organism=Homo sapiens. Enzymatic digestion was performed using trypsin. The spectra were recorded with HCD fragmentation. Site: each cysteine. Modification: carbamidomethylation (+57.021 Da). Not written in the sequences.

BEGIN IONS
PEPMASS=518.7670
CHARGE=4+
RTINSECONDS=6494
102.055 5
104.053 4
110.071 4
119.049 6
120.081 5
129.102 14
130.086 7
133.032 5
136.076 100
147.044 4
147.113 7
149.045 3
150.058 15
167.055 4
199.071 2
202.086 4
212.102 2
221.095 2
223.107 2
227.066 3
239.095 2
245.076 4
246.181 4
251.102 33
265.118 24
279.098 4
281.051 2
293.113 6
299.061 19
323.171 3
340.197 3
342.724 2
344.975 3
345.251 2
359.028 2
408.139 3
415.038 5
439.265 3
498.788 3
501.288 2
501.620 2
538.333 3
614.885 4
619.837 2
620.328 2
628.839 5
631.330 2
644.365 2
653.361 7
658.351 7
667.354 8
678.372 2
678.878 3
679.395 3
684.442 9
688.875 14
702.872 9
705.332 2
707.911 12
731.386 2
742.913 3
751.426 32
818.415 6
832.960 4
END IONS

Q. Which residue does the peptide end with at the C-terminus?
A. The residue is lysine (K).

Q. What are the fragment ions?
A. 136.076 = imm Y, 251.102 = internal YS, 751.426 = y13++, 265.118 = a2, 129.102 = y1-H2O, 707.911 = y12++, 684.442 = y6, 130.086 = y1-NH3, 147.113 = y1, 293.113 = b2, 120.081 = imm F, 102.055 = imm E, 246.181 = y2, 832.960 = y14++, 245.076 = internal ED, 279.098 = internal DY, 614.885 = y10++, 538.333 = internal PNKVV, 340.197 = internal PNK, 408.139 = b3, 227.066 = internal ED-H2O, 742.913 = y13-NH3++, 679.395 = y11++, 439.265 = internal PNKV, 342.724 = y6++, 345.251 = y3, 501.620 = y13+++ M+1, 223.107 = internal YS-CO, 501.288 = y13+++, 212.102 = internal PN

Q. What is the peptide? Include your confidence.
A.
1) YEDYSGEFRQLPNKVVK - 99%